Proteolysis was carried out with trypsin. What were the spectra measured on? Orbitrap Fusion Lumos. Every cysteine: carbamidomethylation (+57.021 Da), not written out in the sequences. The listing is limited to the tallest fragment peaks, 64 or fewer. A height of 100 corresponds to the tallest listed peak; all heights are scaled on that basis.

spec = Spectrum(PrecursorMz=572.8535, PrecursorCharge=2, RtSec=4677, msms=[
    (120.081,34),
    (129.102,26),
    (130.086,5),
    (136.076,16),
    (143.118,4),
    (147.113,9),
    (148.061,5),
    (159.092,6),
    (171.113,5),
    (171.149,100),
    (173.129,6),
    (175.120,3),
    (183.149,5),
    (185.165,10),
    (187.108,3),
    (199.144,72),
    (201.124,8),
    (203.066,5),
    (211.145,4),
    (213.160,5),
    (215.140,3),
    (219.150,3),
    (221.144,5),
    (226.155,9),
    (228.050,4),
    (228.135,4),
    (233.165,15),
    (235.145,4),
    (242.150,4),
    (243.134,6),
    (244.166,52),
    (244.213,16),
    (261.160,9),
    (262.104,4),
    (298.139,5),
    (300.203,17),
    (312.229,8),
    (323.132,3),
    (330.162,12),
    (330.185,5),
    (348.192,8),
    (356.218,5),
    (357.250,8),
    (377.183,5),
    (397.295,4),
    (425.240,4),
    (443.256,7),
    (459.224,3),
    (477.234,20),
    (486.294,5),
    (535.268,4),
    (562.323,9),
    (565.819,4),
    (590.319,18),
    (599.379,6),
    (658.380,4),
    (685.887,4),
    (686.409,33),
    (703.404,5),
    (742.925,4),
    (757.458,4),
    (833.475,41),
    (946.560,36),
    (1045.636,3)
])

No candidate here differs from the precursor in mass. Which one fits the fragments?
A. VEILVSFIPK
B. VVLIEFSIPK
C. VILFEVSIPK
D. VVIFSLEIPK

D, namely VVIFSLEIPK.

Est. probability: 99%
Ion assignments:
- 120.081: F immonium
- 129.102: y1-H2O
- 130.086: y1-NH3
- 147.113: y1
- 171.149: a2
- 173.129: internal SL-CO
- 183.149: internal IP-CO
- 185.165: internal VI-CO
- 199.144: b2
- 201.124: internal SL
- 211.145: internal IP
- 213.160: internal VI
- 215.140: internal LE-CO
- 226.155: y2-H2O
- 233.165: internal IF-CO
- 243.134: internal LE
- 244.166: y2
- 261.160: internal IF
- 312.229: b3
- 348.192: internal IFS
- 356.218: internal LEI
- 357.250: y3
- 477.234: internal FSLE
- 486.294: y4
- 599.379: y5
- 686.409: y6
- 833.475: y7
- 946.560: y8
- 1045.636: y9